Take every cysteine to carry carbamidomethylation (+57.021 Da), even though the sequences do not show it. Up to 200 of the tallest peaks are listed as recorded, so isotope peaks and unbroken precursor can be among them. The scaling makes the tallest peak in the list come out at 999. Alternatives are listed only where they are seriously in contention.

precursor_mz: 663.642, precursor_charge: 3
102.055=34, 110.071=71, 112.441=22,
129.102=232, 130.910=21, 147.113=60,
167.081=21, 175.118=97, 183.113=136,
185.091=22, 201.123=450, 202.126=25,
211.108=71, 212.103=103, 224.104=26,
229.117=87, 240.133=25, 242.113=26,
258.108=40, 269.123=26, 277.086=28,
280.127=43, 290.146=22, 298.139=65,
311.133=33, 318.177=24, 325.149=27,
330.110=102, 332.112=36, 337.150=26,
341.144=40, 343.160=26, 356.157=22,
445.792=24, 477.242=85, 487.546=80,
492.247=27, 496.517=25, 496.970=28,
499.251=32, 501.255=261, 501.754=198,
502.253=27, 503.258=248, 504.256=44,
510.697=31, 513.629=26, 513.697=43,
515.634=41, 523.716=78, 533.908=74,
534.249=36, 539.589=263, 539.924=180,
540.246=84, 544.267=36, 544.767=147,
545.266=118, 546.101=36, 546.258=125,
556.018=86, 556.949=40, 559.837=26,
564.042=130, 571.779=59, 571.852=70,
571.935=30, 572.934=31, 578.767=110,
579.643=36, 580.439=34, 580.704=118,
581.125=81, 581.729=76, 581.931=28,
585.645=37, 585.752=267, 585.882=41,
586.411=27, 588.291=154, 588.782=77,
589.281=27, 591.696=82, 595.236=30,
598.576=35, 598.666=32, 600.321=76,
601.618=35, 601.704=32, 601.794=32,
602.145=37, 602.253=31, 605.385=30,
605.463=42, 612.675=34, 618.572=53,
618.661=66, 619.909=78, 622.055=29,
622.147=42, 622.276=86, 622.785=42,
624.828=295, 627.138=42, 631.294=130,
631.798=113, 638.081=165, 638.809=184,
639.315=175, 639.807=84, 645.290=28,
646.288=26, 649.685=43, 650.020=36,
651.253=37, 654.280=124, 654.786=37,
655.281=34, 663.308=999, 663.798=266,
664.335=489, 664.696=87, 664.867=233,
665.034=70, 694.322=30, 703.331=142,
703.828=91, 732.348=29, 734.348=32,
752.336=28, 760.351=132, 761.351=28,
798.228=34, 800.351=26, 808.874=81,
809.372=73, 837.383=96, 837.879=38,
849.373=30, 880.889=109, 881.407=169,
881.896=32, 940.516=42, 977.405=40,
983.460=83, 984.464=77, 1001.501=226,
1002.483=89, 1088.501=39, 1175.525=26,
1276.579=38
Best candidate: EVSGPNETSSPGSEKPSGSR
Estimated confidence: 0.99
Theoretical neutral mass: 1987.9083 Da
Intensity explained: 29%
Bonds covered: 11 of 19
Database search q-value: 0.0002
Source protein: SRC kinase signaling inhibitor 1 (Srcin1, Q9QWI6)
Residues: 1213-1232
Taxon: Mus musculus
Precursor neutral mass: 1987.904 Da
Interpreted peaks:
a1: 102.06
y1: 175.12
a2: 201.12
a2 isotope: 202.13
b2-H2O: 211.11
internal-SGP-H2O: 224.10
b2: 229.12
internal-SGP: 242.11
internal-GPN: 269.12
b3-H2O: 298.14
internal-PNE: 341.14
internal-SGPN: 356.16
y10-H2O++: 492.25
internal-PGSEK: 499.25
y10++: 501.26
y10++ isotope: 501.75
y10++ 2nd isotope: 502.25
y5: 503.26
y5 isotope: 504.26
y11++: 544.77
y11++ isotope: 545.27
y12++: 588.29
y13++: 638.81
y13++ isotope: 639.32
y14-H2O++: 694.32
y14++: 703.33
y14++ isotope: 703.83
y15++: 760.35
y16-NH3++: 800.35
y16++: 808.87
y16++ isotope: 809.37
y17++: 837.38
y17++ isotope: 837.88
y18++: 880.89
y10: 1001.50

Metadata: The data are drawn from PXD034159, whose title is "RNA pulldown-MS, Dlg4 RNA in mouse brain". The origin of the sample is Mus musculus. Experimental condition: material: brain lysate; extract: RNA pulldown eluate (biotin elution). Digestion of the proteins employed trypsin. Acquisition was done on Q Exactive HF.